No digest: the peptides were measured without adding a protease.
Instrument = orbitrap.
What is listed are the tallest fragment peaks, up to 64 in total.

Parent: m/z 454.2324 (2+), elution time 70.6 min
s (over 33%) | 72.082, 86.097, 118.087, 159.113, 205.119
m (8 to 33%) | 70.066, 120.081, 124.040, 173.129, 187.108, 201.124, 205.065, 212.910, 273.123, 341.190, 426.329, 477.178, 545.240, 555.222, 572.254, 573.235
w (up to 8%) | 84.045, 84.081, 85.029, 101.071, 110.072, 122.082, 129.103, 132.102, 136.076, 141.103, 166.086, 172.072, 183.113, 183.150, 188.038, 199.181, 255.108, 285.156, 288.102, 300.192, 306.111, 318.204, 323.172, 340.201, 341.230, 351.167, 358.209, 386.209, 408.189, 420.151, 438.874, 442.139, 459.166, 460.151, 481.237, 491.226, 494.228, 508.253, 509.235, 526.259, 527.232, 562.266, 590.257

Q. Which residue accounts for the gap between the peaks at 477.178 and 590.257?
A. The match is leucine or isoleucine (L/I): gap 113.079, residue mass 113.084.

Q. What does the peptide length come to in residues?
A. 9 residues in total.

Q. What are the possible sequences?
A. GM(+15.99)TNGILSV
Estimated confidence: 0.99

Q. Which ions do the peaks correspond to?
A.
y1: 118.09
y2: 205.12
y3: 318.20
b2: 205.07
b3: 306.11
b4: 420.15
b5: 477.18
b6: 590.26
y2-H2O: 187.11
y3-H2O: 300.19
b3-H2O: 288.10
b5-H2O: 459.17
b5-NH3: 460.15
b6-CH4SO: 526.26
b6-H2O: 572.25
b6-NH3: 573.24
a6: 562.27
NG internal: 172.07
LS-CO internal: 173.13
LS-H2O internal: 183.11
LS internal: 201.12
NGI internal: 285.16
immonium V: 72.08
immonium L/I: 86.10

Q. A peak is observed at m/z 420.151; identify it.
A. The ion at m/z 420.151 is b4, corresponding to the first 4 residues (GMTN), charge 1+.

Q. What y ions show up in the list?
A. y1, y2 and y3.